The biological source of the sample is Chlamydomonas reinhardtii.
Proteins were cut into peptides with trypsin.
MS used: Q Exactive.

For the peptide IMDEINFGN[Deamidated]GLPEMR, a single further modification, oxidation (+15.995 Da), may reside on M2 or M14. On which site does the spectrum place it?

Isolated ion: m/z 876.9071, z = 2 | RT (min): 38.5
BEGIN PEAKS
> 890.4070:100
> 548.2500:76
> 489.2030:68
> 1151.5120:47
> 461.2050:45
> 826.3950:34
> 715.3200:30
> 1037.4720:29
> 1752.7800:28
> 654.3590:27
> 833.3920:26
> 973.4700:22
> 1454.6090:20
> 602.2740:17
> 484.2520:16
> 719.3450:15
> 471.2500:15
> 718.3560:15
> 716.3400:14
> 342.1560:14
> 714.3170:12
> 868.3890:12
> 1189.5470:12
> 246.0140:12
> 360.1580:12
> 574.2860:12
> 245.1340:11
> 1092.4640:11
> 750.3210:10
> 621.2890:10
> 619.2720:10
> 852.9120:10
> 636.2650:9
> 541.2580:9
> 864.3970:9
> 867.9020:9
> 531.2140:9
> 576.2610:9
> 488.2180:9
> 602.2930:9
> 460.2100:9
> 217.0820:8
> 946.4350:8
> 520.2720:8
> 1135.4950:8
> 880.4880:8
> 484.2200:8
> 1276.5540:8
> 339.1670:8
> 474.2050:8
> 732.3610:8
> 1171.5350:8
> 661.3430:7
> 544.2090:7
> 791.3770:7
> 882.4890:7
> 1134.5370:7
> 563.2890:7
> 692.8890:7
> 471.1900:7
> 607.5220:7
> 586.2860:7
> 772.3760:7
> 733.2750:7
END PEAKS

b4 at 489.2030, y4 at 548.2500 and y8 at 890.4070 can be explained by M14 but not by M2. So it is M14: IMDEINFGN[Deamidated]GLPEM[Oxidation]R.

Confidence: fairly confident
Labelled peaks: {"b2": 245.1340, "b3": 360.1580, "a4": 461.2050, "b4-H2O": 471.1900, "y4-CH4SO": 484.2520, "b4": 489.2030, "y4-NH3": 531.2140, "y4": 548.2500, "y10^2+": 576.2610, "b5": 602.2930, "y6-CH4SO": 654.3590, "y5": 661.3430, "b6": 716.3400, "y6": 718.3560, "y7": 833.3920, "p-H2O^2+": 867.9020, "p-NH3^2+": 868.3890, "y8": 890.4070, "y9-CH4SO": 973.4700, "y9": 1037.4720, "b10": 1092.4640, "y10": 1151.5120}